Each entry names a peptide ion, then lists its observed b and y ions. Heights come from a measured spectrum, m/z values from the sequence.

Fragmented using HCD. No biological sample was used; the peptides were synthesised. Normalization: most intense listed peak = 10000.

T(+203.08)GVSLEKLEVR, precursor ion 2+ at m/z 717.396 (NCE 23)
picco 175.1190 int. 900 y_1
picco 274.1874 int. 10000 y_2
picco 403.2299 int. 900 y_3
picco 487.2875 int. 1200 y_8++
picco 516.3140 int. 1100 y_4
picco 536.8217 int. 900 y_9++
picco 565.3324 int. 600 y_10++
picco 644.4090 int. 2800 y_5
picco 773.4516 int. 2500 y_6
picco 973.5677 int. 700 y_8
picco 1160.6045 int. 4700 b_9

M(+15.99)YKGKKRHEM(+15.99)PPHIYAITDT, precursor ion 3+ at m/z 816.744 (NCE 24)
picco 120.0655 int. 1429 y_1
picco 235.0925 int. 2857 y_2
picco 336.1401 int. 5000 y_3
picco 520.2613 int. 1429 y_5
picco 661.3288 int. 2857 b_10++
picco 796.4087 int. 5000 y_7
picco 826.9111 int. 10000 b_13++
picco 883.4531 int. 5714 b_14++
picco 964.9847 int. 5000 b_15++
picco 1000.5033 int. 7857 b_16++
picco 1057.0453 int. 9286 b_17++
picco 1165.0826 int. 2857 b_19++

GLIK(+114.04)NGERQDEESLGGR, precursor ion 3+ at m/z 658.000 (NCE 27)
picco 171.1128 int. 800 b_2
picco 175.1190 int. 100 y_1
picco 284.1969 int. 400 b_3
picco 289.1619 int. 400 y_3
picco 402.2459 int. 200 y_4
picco 489.2780 int. 800 y_5
picco 491.7751 int. 200 b_8++
picco 526.3348 int. 700 b_4
picco 555.8044 int. 200 b_9++
picco 573.7785 int. 900 y_10++
picco 613.3178 int. 300 b_10++
picco 618.3206 int. 700 y_6
picco 638.2998 int. 300 y_11++
picco 640.3777 int. 200 b_5
picco 666.8105 int. 2400 y_12++
picco 677.8391 int. 400 b_11++
picco 723.8320 int. 7598 y_13++
picco 742.3604 int. 300 b_12++
picco 747.3632 int. 900 y_7
picco 785.8764 int. 100 b_13++
picco 844.9009 int. 10000 y_14++
picco 862.3901 int. 400 y_8
picco 901.4430 int. 4800 y_15++
picco 990.4487 int. 200 y_9

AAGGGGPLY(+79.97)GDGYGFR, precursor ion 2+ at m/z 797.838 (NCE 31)
picco 143.0815 int. 500 b_2
picco 175.1190 int. 700 y_1
picco 200.1030 int. 100 b_3
picco 314.1459 int. 300 b_5
picco 322.1874 int. 300 y_2
picco 371.1674 int. 500 b_6
picco 379.2088 int. 1200 y_3
picco 542.2722 int. 400 y_4
picco 564.2315 int. 300 y_9++
picco 581.3042 int. 300 b_8
picco 599.2936 int. 3301 y_5
picco 612.7579 int. 10000 y_10++
picco 641.2686 int. 2400 y_11++
picco 669.7794 int. 500 y_12++
picco 698.2901 int. 400 y_13++
picco 714.3206 int. 900 y_6
picco 726.8008 int. 800 y_14++
picco 762.3194 int. 500 y_15++
picco 771.3420 int. 7300 y_7
picco 824.3339 int. 400 b_9
picco 996.3823 int. 300 b_11
picco 1014.3717 int. 5000 y_8
picco 1127.4558 int. 1200 y_9
picco 1224.5085 int. 3501 y_10
picco 1281.5300 int. 1100 y_11
picco 1338.5514 int. 800 y_12
picco 1395.5729 int. 300 y_13
picco 1452.5944 int. 500 y_14

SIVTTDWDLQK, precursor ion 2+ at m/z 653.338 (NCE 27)
picco 147.1128 int. 1000 y_1
picco 201.1234 int. 8901 b_2
picco 275.1714 int. 600 y_2
picco 300.1918 int. 2100 b_3
picco 388.2554 int. 700 y_3
picco 401.2395 int. 700 b_4
picco 453.2218 int. 200 y_7++
picco 503.7456 int. 400 y_8++
picco 553.2798 int. 1000 y_9++
picco 689.3617 int. 1600 y_5
picco 803.3934 int. 100 b_7
picco 804.3887 int. 2300 y_6
picco 905.4363 int. 4900 y_7
picco 1006.4840 int. 10000 y_8
picco 1105.5524 int. 7402 y_9

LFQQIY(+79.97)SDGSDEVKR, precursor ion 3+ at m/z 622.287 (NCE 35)
picco 175.1190 int. 8101 y_1
picco 261.1598 int. 3701 b_2
picco 303.2139 int. 3501 y_2
picco 323.6796 int. 700 y_5++
picco 367.1956 int. 1100 y_6++
picco 389.2183 int. 1000 b_3
picco 395.7063 int. 4500 y_7++
picco 402.2823 int. 4199 y_3
picco 453.2198 int. 1300 y_8++
picco 496.7358 int. 3999 y_9++
picco 517.2769 int. 1000 b_4
picco 531.3250 int. 5898 y_4
picco 618.2506 int. 7100 y_10++
picco 646.3519 int. 3899 y_5
picco 674.7927 int. 4299 y_11++
picco 733.3839 int. 3000 y_6
picco 790.4053 int. 10000 y_7
picco 905.4323 int. 5298 y_8
picco 992.4644 int. 8301 y_9
picco 1235.4940 int. 4099 y_10
picco 1348.5780 int. 1000 y_11

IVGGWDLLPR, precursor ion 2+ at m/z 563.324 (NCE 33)
picco 175.1190 int. 100 y_1
picco 213.1598 int. 1700 b_2
picco 270.1812 int. 200 b_3
picco 272.1717 int. 900 y_2
picco 385.2558 int. 400 y_3
picco 498.3398 int. 1100 y_4
picco 506.7823 int. 100 y_9++
picco 613.3668 int. 1100 y_5
picco 799.4461 int. 500 y_6
picco 856.4676 int. 700 y_7
picco 913.4890 int. 10000 y_8
picco 1012.5574 int. 1300 y_9

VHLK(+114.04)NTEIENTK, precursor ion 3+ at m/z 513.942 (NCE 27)
picco 147.1128 int. 500 y_1
picco 237.1346 int. 3401 b_2
picco 248.1605 int. 500 y_2
picco 296.6819 int. 500 b_4++
picco 302.6687 int. 600 y_5++
picco 350.2187 int. 1200 b_3
picco 353.7034 int. 400 b_5++
picco 362.2034 int. 1100 y_3
picco 404.2272 int. 800 b_6++
picco 417.7138 int. 500 y_7++
picco 468.7485 int. 1100 b_7++
picco 491.2460 int. 3999 y_4
picco 525.2905 int. 300 b_8++
picco 589.8118 int. 100 b_9++
picco 592.3566 int. 900 b_4
picco 595.8042 int. 800 y_9++
picco 604.3301 int. 10000 y_5
picco 646.8333 int. 100 b_10++
picco 652.3463 int. 2400 y_10++
picco 706.3995 int. 1000 b_5
picco 720.8757 int. 700 y_11++
picco 733.3727 int. 3999 y_6
picco 807.4471 int. 300 b_6
picco 834.4203 int. 1600 y_7
picco 936.4897 int. 800 b_7
picco 948.4633 int. 700 y_8

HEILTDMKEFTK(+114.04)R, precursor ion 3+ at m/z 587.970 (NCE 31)
picco 175.1190 int. 1400 y_1
picco 267.1088 int. 4600 b_2
picco 380.1928 int. 2000 b_3
picco 417.2568 int. 700 y_2
picco 461.7589 int. 2400 y_6++
picco 493.2769 int. 1300 b_4
picco 518.3045 int. 2400 y_3
picco 527.2791 int. 6099 y_7++
picco 549.2684 int. 1500 b_9++
picco 584.7926 int. 500 y_8++
picco 594.3246 int. 600 b_5
picco 622.8026 int. 500 b_10++
picco 635.3165 int. 1100 y_9++
picco 665.3729 int. 5898 y_4
picco 673.3265 int. 200 b_11++
picco 691.8585 int. 2000 y_10++
picco 709.3515 int. 6499 b_6
picco 748.4005 int. 3899 y_11++
picco 794.4155 int. 10000 y_5
picco 812.9218 int. 2700 y_12++
picco 840.3920 int. 2500 b_7
picco 922.5105 int. 1801 y_6
picco 1053.5510 int. 500 y_7
picco 1269.6256 int. 400 y_9

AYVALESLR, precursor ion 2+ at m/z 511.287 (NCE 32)
picco 175.1190 int. 700 y_1
picco 235.1077 int. 6699 b_2
picco 288.2030 int. 200 y_2
picco 309.1845 int. 200 y_5++
picco 334.1761 int. 1801 b_3
picco 375.2350 int. 1400 y_3
picco 405.2133 int. 400 b_4
picco 504.2776 int. 2400 y_4
picco 617.3617 int. 4199 y_5
picco 688.3988 int. 10000 y_6
picco 787.4672 int. 6401 y_7
picco 950.5306 int. 100 y_8

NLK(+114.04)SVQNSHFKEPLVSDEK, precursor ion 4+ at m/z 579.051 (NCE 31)
picco 147.1128 int. 2400 y_1
picco 228.1343 int. 3101 b_2
picco 276.1554 int. 8799 y_2
picco 289.1450 int. 500 y_5++
picco 391.1823 int. 1000 y_3
picco 394.2134 int. 3999 y_7++
picco 443.5663 int. 200 y_11+++
picco 470.2722 int. 3899 b_3
picco 472.5770 int. 400 y_12+++
picco 478.2144 int. 7500 y_4
picco 509.5952 int. 400 b_12+++
picco 522.7822 int. 800 y_9++
picco 541.9461 int. 900 b_13+++
picco 553.2775 int. 2600 y_14+++
picco 557.3042 int. 1100 b_4
picco 577.2828 int. 10000 y_5
picco 579.6408 int. 1300 b_14+++
picco 586.3004 int. 1300 y_15+++
picco 596.3164 int. 900 y_10++
picco 612.6636 int. 400 b_15+++
picco 615.3110 int. 3799 y_16+++
picco 635.3204 int. 700 b_10++
picco 664.8459 int. 2500 y_11++
picco 680.0166 int. 1200 b_17+++
picco 690.3668 int. 4900 y_6
picco 696.0236 int. 9199 y_17+++
picco 699.3679 int. 1899 b_11++
picco 708.3619 int. 1300 y_12++
picco 733.7183 int. 1899 y_18+++
picco 763.8892 int. 1400 b_12++
picco 765.3834 int. 3301 y_13++
picco 787.4196 int. 5098 y_7
picco 812.4155 int. 1000 b_13++
picco 829.4127 int. 4099 y_14++
picco 868.9576 int. 600 b_14++
picco 878.9468 int. 1600 y_15++
picco 916.4622 int. 1500 y_8
picco 918.4918 int. 500 b_15++
picco 922.4629 int. 2300 y_16++
picco 1044.5571 int. 900 y_9
picco 1191.6256 int. 600 y_10

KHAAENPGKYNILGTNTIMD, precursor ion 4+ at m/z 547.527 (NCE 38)
picco 113.0709 int. 200 b_3+++
picco 134.0448 int. 3401 y_1
picco 265.0853 int. 10000 y_2
picco 266.1612 int. 2000 b_2
picco 326.1641 int. 700 b_6++
picco 337.1983 int. 1600 b_3
picco 403.2012 int. 300 b_8++
picco 408.2354 int. 1000 b_4
picco 467.2487 int. 300 b_9++
picco 537.2780 int. 2300 b_5
picco 548.7803 int. 700 b_10++
picco 603.9796 int. 600 b_17+++
picco 605.8018 int. 3000 b_11++
picco 651.3209 int. 4700 b_6
picco 662.3439 int. 5898 b_12++
picco 718.8859 int. 2600 b_13++
picco 720.3636 int. 500 y_13++
picco 747.3966 int. 1400 b_14++
picco 748.3737 int. 900 b_7
picco 797.9205 int. 700 b_15++
picco 805.3951 int. 900 b_8
picco 854.9419 int. 1300 b_16++
picco 933.4901 int. 500 b_9